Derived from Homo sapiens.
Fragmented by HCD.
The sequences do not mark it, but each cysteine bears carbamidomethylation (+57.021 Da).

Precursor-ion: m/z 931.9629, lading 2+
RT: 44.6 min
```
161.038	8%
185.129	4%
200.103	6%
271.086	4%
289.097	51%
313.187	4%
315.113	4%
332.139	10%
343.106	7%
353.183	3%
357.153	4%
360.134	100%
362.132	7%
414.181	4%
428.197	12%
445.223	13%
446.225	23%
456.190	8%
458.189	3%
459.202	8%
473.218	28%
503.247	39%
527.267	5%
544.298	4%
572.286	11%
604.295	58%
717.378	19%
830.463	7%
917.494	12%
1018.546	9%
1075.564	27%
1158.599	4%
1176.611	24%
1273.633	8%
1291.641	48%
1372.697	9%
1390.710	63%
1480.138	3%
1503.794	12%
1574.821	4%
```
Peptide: CQAIVDTGTSLITGPSDK (prob. 0.99)
Mods: only the fixed ones; Calculated monoisotopic mass: 1861.9091 Da; Mass error: +1.1 ppm; Explained intensity: 90%; From protein: Cathepsin E (CTSE, P14091); Protein positions: 276-293; Organism: Homo sapiens; Measured neutral mass: 1861.911 Da; Order not fixed by the main ion series: C1-Q2, P15-K18
Matched peaks:
* 446.225 = y4
* 503.247 = y5
* 604.295 = y6
* 717.378 = y7
* 830.463 = y8
* 917.494 = y9
* 1018.546 = y10
* 1075.564 = y11
* 1176.611 = y12
* 1291.641 = y13
* 1390.710 = y14
* 1503.794 = y15
* 1574.821 = y16
* 289.097 = b2
* 360.134 = b3
* 473.218 = b4
* 572.286 = b5
* 1158.599 = y12-H2O
* 1273.633 = y13-H2O
* 1372.697 = y14-H2O
* 271.086 = b2-H2O
* 343.106 = b3-NH3
* 456.190 = b4-NH3
* 332.139 = a3
* 445.223 = a4
* 185.129 = int. AI
* 200.103 = int. QA
* 313.187 = int. QAI